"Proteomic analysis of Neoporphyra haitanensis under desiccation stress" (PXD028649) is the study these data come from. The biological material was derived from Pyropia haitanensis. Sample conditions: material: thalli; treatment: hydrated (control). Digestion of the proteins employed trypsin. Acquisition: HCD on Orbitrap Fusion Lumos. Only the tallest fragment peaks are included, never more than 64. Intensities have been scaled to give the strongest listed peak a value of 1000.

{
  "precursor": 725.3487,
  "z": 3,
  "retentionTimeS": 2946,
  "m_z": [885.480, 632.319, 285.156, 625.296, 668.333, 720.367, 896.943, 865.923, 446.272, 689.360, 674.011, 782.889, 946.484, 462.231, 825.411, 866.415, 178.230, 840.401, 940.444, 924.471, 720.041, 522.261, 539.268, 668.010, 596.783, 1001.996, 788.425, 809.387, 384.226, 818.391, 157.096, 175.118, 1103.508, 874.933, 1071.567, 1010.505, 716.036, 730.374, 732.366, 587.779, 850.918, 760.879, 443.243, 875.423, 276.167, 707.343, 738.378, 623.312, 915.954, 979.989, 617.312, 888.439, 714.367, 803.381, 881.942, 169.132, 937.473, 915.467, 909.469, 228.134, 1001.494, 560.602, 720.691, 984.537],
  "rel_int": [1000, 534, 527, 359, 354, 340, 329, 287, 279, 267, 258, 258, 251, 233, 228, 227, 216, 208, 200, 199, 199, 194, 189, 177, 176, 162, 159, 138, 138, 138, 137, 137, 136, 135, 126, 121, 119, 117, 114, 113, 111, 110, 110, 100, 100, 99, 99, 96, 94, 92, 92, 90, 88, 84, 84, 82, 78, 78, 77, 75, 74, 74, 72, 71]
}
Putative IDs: {"AAINSLVDSAEYDSLYGETR": 0.90}
PTMs: none
Elemental formula: C93H144N24O36
Precursor mass error: +3.1 ppm
Intensity explained: 17%
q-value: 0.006
Protein match: Uncharacterized protein (I4F81_011248, A0ACC3CF90)
Ion assignments:
m/z 175.12: y1
m/z 276.17: y2
m/z 462.23: y4
m/z 625.30: y5
m/z 720.37: y6-H2O
m/z 738.38: y6
m/z 825.41: y7
m/z 924.47: b10-H2O
m/z 940.44: y8
m/z 1103.51: y9